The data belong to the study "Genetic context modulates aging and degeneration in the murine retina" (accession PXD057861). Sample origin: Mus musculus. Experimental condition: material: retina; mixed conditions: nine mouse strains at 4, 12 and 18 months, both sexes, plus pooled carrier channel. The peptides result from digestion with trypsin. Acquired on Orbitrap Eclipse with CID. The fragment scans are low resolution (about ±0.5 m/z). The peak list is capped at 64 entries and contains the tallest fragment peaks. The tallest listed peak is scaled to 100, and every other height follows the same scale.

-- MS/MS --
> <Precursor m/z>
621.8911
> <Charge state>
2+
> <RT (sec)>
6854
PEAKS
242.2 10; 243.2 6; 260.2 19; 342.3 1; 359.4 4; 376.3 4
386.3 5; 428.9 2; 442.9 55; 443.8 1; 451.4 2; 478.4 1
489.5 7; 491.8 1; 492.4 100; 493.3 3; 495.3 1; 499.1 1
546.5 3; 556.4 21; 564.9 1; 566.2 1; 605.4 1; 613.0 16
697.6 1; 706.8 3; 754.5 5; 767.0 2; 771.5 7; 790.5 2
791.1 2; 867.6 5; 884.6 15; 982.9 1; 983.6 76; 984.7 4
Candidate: (+304.21)-AIGPQLVQL (99%)
Calculated mass: 1241.7668 Da
Error: +0.7 ppm
From protein: Retinol-binding protein 3 (Rbp3, P49194)
Protein positions: 757-765
Taxon: Mus musculus
Observed mass: 1241.768 Da
Residues the ladder does not order: P4-Q5, Q8-L9
Fragment ions: y(2)-H2O 242.2 | y(2) 260.2 | y(3) 359.4 | b(1) 376.3 | b(2) 489.5 | b(3) 546.5 | precursor-H2O++ 613.0 | b(5) 771.5 | b(6) 884.6 | b(7) 983.6 | b(7) isotope 984.7